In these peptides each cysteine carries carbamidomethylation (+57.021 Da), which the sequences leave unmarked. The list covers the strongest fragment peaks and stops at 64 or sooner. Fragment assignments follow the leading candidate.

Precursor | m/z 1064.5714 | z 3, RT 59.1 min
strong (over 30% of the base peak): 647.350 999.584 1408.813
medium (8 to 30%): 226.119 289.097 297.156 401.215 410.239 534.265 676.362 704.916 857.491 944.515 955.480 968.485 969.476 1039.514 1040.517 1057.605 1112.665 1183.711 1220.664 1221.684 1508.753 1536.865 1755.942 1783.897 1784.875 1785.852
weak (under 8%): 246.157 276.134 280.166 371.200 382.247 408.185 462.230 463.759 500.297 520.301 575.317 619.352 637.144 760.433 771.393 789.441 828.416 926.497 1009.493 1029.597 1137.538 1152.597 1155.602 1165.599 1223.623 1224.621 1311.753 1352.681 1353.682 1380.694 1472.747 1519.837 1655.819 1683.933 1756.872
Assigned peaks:
ion	m/z
y2 +AR	246.157
y4 +SE	462.230
y5 +L	575.317
y6 +T	676.362
y7 +L	789.441
y9 +PL	999.584
y9++	500.297
y10 +L	1112.665
y11 +A	1183.711
y12 +Q	1311.753
y13 +P	1408.813
y13++	704.916
y14 +Q	1536.865
y15 +F	1683.933
b3 +RVD	371.200
b4 +Y	534.265
b5 +L	647.350
b7 +PL	857.491
b8 +S	944.515
b9 +L	1057.605
b10 +Y	1220.664
b11 +C	1380.694
b12 +Q	1508.753
b13 +F	1655.819
b13++	828.416
b14 +Q	1783.897
b17++ +PQA	1040.517
y14-NH3	1519.837
y14-NH3++	760.433
b8-H2O	926.497
b8-H2O++	463.759
b9-H2O++	520.301
a5	619.352
internal QP	226.119
internal QF	276.134
internal CQ	289.097
internal PQA	297.156
internal PQAL	410.239
ID: RVDYLPLSLYCQFQPQALPLLTLSEAR
Confidence: very strong
Bonds covered: 20 of 26 | Protein match: Ribosome biogenesis protein BOP1 homolog (TGGT1_301390, S7UGJ2) | Order not fixed by the main ion series: R1-D3, P6-L7, P19-L20, S24-E25, A26-R27

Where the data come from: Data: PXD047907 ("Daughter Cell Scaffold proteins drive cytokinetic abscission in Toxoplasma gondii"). Organism of origin: Toxoplasma gondii GT1. Sample conditions: material: tachyzoites. Protein cleavage by trypsin. Spectra from Q Exactive.